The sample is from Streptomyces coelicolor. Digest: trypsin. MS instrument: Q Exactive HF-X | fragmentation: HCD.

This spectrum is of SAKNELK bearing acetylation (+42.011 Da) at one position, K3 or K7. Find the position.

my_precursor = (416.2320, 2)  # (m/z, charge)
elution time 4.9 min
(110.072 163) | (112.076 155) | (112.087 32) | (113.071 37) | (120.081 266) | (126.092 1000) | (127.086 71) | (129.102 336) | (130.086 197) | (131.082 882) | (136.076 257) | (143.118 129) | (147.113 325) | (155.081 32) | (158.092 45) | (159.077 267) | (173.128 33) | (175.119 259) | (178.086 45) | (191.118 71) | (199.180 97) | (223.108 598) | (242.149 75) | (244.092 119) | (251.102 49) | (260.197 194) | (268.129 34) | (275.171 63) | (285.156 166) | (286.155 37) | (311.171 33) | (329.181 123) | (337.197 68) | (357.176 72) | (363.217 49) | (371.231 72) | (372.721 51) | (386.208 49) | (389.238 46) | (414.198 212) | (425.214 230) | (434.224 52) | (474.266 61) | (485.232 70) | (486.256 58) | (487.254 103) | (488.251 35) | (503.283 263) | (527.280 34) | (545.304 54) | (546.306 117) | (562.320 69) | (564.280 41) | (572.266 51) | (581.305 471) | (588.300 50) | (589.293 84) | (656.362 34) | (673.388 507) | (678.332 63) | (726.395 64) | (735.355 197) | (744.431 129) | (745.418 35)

Putting the modification on K3 matches y_1 at 147.113, y_2 at 260.197 and y_4 at 503.283; putting it on K7 does not. SAK(+42.01)NELK, with K3 as the site.

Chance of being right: 99%
Ion assignments:
imm. K(ac)-17	126.09
y_1-18	129.10
y_1-17	130.09
a_2	131.08
imm. K(ac)	143.12
y_1	147.11
b_2	159.08
y_2	260.20
b_3-18	311.17
b_3	329.18
y_5^2	337.20
int(NEL)	357.18
y_3-18	371.23
y_3	389.24
int(K(+42.01)NE)	414.20
b_4-18	425.21
y_4-17	486.26
y_4	503.28
int(K(+42.01)NEL)	527.28
b_5	572.27
y_5-17	656.36
y_5	673.39
y_6	744.43